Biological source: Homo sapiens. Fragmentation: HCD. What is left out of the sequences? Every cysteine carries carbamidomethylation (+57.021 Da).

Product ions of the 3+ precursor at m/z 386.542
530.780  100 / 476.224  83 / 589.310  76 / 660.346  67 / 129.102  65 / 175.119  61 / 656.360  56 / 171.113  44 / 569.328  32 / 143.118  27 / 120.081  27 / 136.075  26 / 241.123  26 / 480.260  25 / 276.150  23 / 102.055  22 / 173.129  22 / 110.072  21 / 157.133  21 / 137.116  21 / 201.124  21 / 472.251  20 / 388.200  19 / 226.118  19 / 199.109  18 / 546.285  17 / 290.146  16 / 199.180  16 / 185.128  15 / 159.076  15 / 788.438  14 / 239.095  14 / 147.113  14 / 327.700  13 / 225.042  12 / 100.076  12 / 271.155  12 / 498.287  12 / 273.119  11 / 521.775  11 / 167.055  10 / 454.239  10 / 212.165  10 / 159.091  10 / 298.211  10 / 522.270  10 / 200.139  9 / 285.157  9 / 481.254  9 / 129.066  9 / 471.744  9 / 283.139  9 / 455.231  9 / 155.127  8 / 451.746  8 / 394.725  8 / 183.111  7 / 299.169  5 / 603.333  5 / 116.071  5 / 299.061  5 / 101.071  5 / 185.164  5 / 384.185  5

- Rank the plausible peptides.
  PTGNKALWDR, probability 0.99

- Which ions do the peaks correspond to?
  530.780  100 y9++ / 476.224  83 y3 / 589.310  76 y4 / 660.346  67 y5 / 129.102  65 n/a / 175.119  61 y1 / 656.360  56 n/a / 171.113  44 a2 / 569.328  32 n/a / 143.118  27 n/a / 120.081  27 n/a / 136.075  26 n/a / 241.123  26 b5-NH3++ / 480.260  25 y8++ / 276.150  23 b6-H2O++ / 102.055  22 n/a / 173.129  22 n/a / 110.072  21 n/a / 157.133  21 internal AL-CO / 137.116  21 n/a / 201.124  21 n/a / 472.251  20 n/a / 388.200  19 n/a / 226.118  19 n/a / 199.109  18 b2 / 546.285  17 n/a / 290.146  16 y2 / 199.180  16 n/a / 185.128  15 internal AL / 159.076  15 internal TG / 788.438  14 y6 / 239.095  14 n/a / 147.113  14 n/a / 327.700  13 n/a / 225.042  12 n/a / 100.076  12 n/a / 271.155  12 n/a / 498.287  12 n/a / 273.119  11 y2-NH3 / 521.775  11 y9-H2O++ / 167.055  10 n/a / 454.239  10 n/a / 212.165  10 n/a / 159.091  10 W immonium / 298.211  10 n/a / 522.270  10 y9-NH3++ / 200.139  9 internal KA / 285.157  9 b6++ / 481.254  9 n/a / 129.066  9 n/a / 471.744  9 y8-NH3++ / 283.139  9 n/a / 455.231  9 n/a / 155.127  8 n/a / 451.746  8 y7++ / 394.725  8 y6++ / 183.111  7 n/a / 299.169  5 n/a / 603.333  5 n/a / 116.071  5 n/a / 299.061  5 n/a / 101.071  5 n/a / 185.164  5 n/a / 384.185  5 n/a

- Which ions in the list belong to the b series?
  b2 and b6.

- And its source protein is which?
  Splicing factor 3B subunit 3 (SF3B3, Q15393), residues 1070 to 1079.

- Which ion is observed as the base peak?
  It is y9++ at m/z 530.780: the last 9 residues (TGNKALWDR), charge 2+.

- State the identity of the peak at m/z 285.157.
  The peak at m/z 285.157 is b6++: the first 6 residues (PTGNKA), charge 2+.